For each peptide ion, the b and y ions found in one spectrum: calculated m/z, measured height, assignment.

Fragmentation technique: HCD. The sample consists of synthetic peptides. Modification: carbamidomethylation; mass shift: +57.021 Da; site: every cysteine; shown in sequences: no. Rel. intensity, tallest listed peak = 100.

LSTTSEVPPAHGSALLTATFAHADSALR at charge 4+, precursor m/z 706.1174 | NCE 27
mz=175.119 i=2 ann=y1
mz=201.123 i=11 ann=b2
mz=385.201 i=8 ann=y7 2+
mz=420.720 i=2 ann=y8 2+
mz=446.272 i=4 ann=y4
mz=494.254 i=2 ann=y9 2+
mz=544.778 i=1 ann=y10 2+
mz=561.299 i=2 ann=y5
mz=580.296 i=2 ann=y11 2+
mz=613.655 i=4 ann=y18 3+
mz=619.293 i=1 ann=b6
mz=630.820 i=4 ann=y12 2+
mz=632.336 i=6 ann=y6
mz=669.685 i=4 ann=y20 3+
mz=687.362 i=4 ann=y13 2+
mz=702.036 i=100 ann=y21 3+
mz=718.362 i=1 ann=b7
mz=735.059 i=13 ann=y22 3+
mz=769.395 i=7 ann=y7
mz=778.073 i=5 ann=y23 3+
mz=807.084 i=21 ann=y24 3+
mz=822.939 i=1 ann=y16 2+
mz=840.432 i=4 ann=y8
mz=840.766 i=9 ann=y25 3+
mz=851.450 i=5 ann=y17 2+
mz=874.449 i=7 ann=y26 3+
mz=903.459 i=4 ann=y27 3+
mz=919.979 i=2 ann=y18 2+
mz=987.501 i=2 ann=y9
mz=1004.024 i=6 ann=y20 2+
mz=1052.550 i=19 ann=y21 2+
mz=1088.548 i=1 ann=y10
mz=1260.633 i=1 ann=y12

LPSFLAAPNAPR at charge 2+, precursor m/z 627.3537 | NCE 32
mz=175.119 i=1 ann=y1
mz=211.144 i=14 ann=b2
mz=272.172 i=6 ann=y2
mz=298.176 i=11 ann=b3
mz=343.209 i=2 ann=y3
mz=445.245 i=24 ann=b4
mz=457.252 i=2 ann=y4
mz=554.305 i=59 ann=y5
mz=558.329 i=4 ann=b5
mz=570.812 i=18 ann=y11 2+
mz=625.342 i=51 ann=y6
mz=629.366 i=3 ann=b6
mz=696.379 i=100 ann=y7
mz=700.403 i=2 ann=b7
mz=809.463 i=50 ann=y8
mz=956.531 i=28 ann=y9
mz=1043.563 i=54 ann=y10
mz=1140.616 i=7 ann=y11

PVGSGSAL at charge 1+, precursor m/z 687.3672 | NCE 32
mz=197.128 i=90 ann=b2
mz=203.139 i=28 ann=y2
mz=254.150 i=100 ann=b3
mz=290.171 i=16 ann=y3
mz=341.182 i=99 ann=b4
mz=347.193 i=9 ann=y4
mz=398.203 i=46 ann=b5
mz=434.225 i=17 ann=y5
mz=485.235 i=73 ann=b6
mz=491.246 i=78 ann=y6
mz=556.273 i=74 ann=b7
mz=590.314 i=27 ann=y7

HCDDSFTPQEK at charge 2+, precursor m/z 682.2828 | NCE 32
mz=147.113 i=11 ann=y1
mz=276.155 i=19 ann=y2
mz=298.097 i=40 ann=b2
mz=404.214 i=5 ann=y3
mz=413.124 i=8 ann=b3
mz=432.153 i=3 ann=b7 2+
mz=501.267 i=100 ann=y4
mz=528.151 i=15 ann=b4
mz=602.314 i=12 ann=y5
mz=613.753 i=1 ann=y10 2+
mz=615.183 i=9 ann=b5
mz=749.383 i=4 ann=y6
mz=762.251 i=16 ann=b6
mz=836.415 i=10 ann=y7
mz=863.299 i=43 ann=b7
mz=951.442 i=8 ann=y8
mz=1066.469 i=19 ann=y9
mz=1088.410 i=8 ann=b9
mz=1217.453 i=4 ann=b10
mz=1226.499 i=27 ann=y10

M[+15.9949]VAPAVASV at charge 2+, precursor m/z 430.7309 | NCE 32
mz=118.086 i=47 ann=y1
mz=205.118 i=95 ann=y2
mz=247.111 i=50 ann=b2
mz=276.155 i=5 ann=y3
mz=318.148 i=100 ann=b3
mz=415.201 i=12 ann=b4
mz=486.238 i=67 ann=b5
mz=585.307 i=57 ann=b6
mz=656.344 i=13 ann=b7

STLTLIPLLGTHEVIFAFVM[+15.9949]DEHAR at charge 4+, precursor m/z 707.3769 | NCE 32
mz=175.119 i=8 ann=y1
mz=189.087 i=31 ann=b2
mz=246.156 i=9 ann=y2
mz=302.171 i=4 ann=b3
mz=383.215 i=11 ann=y3
mz=387.664 i=9 ann=y6 2+
mz=403.219 i=17 ann=b4
mz=437.198 i=10 ann=y7 2+
mz=510.732 i=12 ann=y8 2+
mz=512.258 i=12 ann=y4
mz=516.303 i=10 ann=b5
mz=546.251 i=8 ann=y9 2+
mz=627.284 i=21 ann=y5
mz=663.328 i=12 ann=y17 3+
mz=701.023 i=4 ann=y18 3+
mz=733.374 i=100 ann=y19 3+
mz=771.068 i=13 ann=y20 3+
mz=774.320 i=42 ann=y6
mz=858.912 i=10 ann=y14 2+
mz=873.388 i=27 ann=y7
mz=937.946 i=20 ann=y16 2+
mz=994.488 i=24 ann=y17 2+
mz=1020.457 i=22 ann=y8
mz=1051.030 i=10 ann=y18 2+
mz=1091.494 i=24 ann=y9
mz=1099.557 i=81 ann=y19 2+
mz=1156.099 i=9 ann=y20 2+
mz=1238.562 i=20 ann=y10
mz=1351.646 i=13 ann=y11
mz=1450.715 i=4 ann=y12